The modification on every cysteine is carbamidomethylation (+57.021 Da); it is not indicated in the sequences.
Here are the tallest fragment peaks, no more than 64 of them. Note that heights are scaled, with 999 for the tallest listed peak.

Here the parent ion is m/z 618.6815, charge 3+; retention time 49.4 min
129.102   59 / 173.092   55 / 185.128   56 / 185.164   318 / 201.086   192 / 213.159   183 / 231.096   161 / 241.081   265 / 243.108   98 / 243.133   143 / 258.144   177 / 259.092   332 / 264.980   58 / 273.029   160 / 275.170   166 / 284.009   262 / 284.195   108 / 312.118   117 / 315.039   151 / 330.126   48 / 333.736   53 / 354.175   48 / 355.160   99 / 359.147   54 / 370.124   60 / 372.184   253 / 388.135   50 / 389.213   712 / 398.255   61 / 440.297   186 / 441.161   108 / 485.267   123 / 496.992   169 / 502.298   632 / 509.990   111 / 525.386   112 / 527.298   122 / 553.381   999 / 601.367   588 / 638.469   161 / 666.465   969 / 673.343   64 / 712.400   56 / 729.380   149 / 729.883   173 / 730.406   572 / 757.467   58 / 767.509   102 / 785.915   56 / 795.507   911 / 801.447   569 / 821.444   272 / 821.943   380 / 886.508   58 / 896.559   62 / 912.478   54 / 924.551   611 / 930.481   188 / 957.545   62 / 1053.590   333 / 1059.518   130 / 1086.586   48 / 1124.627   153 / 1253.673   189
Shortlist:
- RLVALLEEEAEVINQK | almost certain
Modifications: none
Molecular formula: C81H140N22O27
Share of listed intensity explained: 82%
Protein's organism: Homo sapiens
Neutral mass: 1853.023 Da
Order taken from the database: R1-A4, Q15-K16
Peak assignments: y2+ (275.170) | y3+ (389.213) | y4+ (502.298) | y5+ (601.367) | y6+ (730.406) | y7+ (801.447) | y8+ (930.481) | y9+ (1059.518) | b4+ (440.297) | b5+ (553.381) | b6+ (666.465) | b6++ (333.736) | b7+ (795.507) | b7++ (398.255) | b8+ (924.551) | b9+ (1053.590) | b9++ (527.298) | b10+ (1124.627) | b11+ (1253.673) | y1-H2O+ (129.102) | y2-NH3+ (258.144) | y3-NH3+ (372.184) | y4-NH3+ (485.267) | y6-H2O+ (712.400) | y8-H2O+ (912.478) | a5+ (525.386) | a6+ (638.469) | a7+ (767.509) | a8+ (896.559) | internal EA-CO (173.092) | internal AL (185.128) | internal LV-CO (185.164) | internal EA (201.086) | internal LV (213.159) | internal EE-CO (231.096) | internal EE-H2O (241.081) | internal NQ (243.108) | internal LE (243.133) | internal EE (259.092) | internal LVA (284.195) | internal EEA-H2O (312.118) | internal EEA (330.126) | internal EEE-H2O (370.124) | internal EEE (388.135)

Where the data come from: The sample comes from Homo sapiens. The digest was prepared with trypsin. The technique used to fragment the peptides was HCD.